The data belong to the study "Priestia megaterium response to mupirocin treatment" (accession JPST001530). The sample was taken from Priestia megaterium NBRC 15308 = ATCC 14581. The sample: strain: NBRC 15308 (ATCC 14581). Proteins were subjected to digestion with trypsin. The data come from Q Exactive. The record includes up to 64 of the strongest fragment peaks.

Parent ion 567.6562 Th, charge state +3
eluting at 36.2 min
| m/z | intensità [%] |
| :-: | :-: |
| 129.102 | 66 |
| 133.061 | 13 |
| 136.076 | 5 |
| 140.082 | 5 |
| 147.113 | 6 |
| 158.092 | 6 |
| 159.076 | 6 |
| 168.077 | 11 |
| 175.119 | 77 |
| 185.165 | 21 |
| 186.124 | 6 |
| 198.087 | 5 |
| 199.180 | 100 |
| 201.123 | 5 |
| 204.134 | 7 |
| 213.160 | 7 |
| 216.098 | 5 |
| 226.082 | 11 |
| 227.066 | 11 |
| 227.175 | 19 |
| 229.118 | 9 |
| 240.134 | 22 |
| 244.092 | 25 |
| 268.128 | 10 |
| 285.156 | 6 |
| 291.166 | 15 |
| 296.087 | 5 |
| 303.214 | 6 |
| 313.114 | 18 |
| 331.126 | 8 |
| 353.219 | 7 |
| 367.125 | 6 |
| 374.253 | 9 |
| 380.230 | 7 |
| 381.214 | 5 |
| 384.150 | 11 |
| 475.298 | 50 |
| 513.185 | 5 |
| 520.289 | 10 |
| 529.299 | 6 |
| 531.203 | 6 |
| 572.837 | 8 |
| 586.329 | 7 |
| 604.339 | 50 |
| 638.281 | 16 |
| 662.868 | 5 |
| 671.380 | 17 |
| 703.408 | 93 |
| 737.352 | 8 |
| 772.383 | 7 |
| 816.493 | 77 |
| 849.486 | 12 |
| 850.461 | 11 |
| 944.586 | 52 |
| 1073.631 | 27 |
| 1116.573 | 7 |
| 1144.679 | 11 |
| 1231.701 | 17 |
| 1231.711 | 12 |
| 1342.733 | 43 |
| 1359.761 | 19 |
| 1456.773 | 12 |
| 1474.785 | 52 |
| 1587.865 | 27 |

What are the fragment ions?
y1-NH3 158.09 | internal-SA 159.08 | y1 175.12 | internal-IV-CO 185.17 | internal-QS-H2O 198.09 | a2 199.18 | internal-LD-CO 201.12 | internal-IV 213.16 | internal-QS 216.10 | b2 227.18 | internal-LD 229.12 | internal-DQ 244.09 | y2 303.21 | internal-DQS-H2O 313.11 | internal-DQS 331.13 | y3 374.25 | y4 475.30 | y10++ 572.84 | y5-H2O 586.33 | y5 604.34 | y12-H2O++ 671.38 | y6 703.41 | y7 816.49 | y8 944.59 | y9 1073.63 | y11 1231.70 | y12-NH3 1342.73 | y12 1359.76 | y13-H2O 1456.77 | y13 1474.79 | y14 1587.87

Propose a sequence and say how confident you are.
ILDQSAEKIVETAKR
P(correct): 99%
Other contenders: none